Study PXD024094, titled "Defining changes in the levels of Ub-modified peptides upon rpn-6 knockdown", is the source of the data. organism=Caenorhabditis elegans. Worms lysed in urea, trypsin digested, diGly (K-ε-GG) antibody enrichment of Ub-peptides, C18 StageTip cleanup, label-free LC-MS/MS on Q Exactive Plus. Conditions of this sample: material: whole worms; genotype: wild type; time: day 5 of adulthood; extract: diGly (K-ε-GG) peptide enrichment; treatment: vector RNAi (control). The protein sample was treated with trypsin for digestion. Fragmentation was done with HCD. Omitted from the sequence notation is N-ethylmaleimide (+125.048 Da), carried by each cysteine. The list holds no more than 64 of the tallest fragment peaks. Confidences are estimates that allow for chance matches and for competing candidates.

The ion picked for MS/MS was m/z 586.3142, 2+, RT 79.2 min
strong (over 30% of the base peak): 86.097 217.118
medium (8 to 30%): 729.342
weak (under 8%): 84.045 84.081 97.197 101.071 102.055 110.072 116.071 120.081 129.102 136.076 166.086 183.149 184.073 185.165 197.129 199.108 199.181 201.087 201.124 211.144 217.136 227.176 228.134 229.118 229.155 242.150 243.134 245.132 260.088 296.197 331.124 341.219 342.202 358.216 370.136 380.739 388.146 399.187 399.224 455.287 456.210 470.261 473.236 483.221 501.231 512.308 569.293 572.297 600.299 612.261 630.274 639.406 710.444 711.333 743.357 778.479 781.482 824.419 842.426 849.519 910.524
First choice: SGDAGIVELIPT, confident, 99%
Molecular formula: C51H86N12O19; Monoisotopic mass: 1170.6132 Da; Precursor mass error: +0.5 ppm; Matched intensity: 72%; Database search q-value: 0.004; Order not fixed by the main ion series: S1-D3, P11-T12
Annotation:
- Imm-E-H2O, 84.045
- Imm-L/I, 86.097
- y1-H2O, 102.055
- internal IP-CO, 183.149
- y2-H2O, 199.108
- internal LI-CO, 199.181
- internal VE-CO, 201.124
- internal IP, 211.144
- y2, 217.118
- internal LI, 227.176
- internal VE, 229.118
- internal AGI, 242.150
- internal EL, 243.134
- b3, 260.088
- b4, 331.124
- internal AGIV, 341.219
- internal IVE, 342.202
- b5-H2O, 370.136
- b5, 388.146
- internal GIVE, 399.224
- internal IVEL, 455.287
- a6, 473.236
- b6-H2O, 483.221
- b6, 501.231
- b7, 600.299
- b8-H2O, 711.333
- b8, 729.342
- b9-H2O, 824.419
- b9, 842.426